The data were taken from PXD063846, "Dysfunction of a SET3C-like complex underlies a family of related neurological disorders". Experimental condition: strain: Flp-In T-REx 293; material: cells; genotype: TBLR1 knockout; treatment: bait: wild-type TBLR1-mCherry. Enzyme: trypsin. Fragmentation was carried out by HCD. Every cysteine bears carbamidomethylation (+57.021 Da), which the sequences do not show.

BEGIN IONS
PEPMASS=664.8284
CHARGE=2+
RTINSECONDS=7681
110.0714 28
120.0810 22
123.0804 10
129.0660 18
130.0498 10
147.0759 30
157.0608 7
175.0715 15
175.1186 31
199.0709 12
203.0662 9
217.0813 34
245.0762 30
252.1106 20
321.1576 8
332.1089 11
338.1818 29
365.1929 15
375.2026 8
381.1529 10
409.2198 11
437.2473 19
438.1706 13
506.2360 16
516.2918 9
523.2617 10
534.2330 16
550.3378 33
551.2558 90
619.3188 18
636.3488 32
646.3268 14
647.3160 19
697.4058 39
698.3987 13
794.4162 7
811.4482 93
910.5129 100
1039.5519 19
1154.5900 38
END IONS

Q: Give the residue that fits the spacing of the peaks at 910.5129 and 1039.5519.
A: The gap is 129.0390, which matches glutamate (E), residue mass 129.0426.

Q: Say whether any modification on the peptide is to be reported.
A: No, none to report.

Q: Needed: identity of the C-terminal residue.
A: R (arginine).

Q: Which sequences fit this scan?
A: SSDEVNFLVYR
Probability: 99%
Alternative assignments: -

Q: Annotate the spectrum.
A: 120.0810: immonium F; 147.0759: a2; 157.0608: b2-H2O; 175.0715: b2; 175.1186: y1; 203.0662: int(SD); 217.0813: int(DE-CO); 245.0762: int(DE); 321.1576: y2-NH3; 332.1089: int(SDE); 338.1818: y2; 375.2026: int(NFL); 437.2473: y3; 550.3378: y4; 697.4058: y5; 794.4162: y6-NH3; 811.4482: y6; 910.5129: y7; 1039.5519: y8; 1154.5900: y9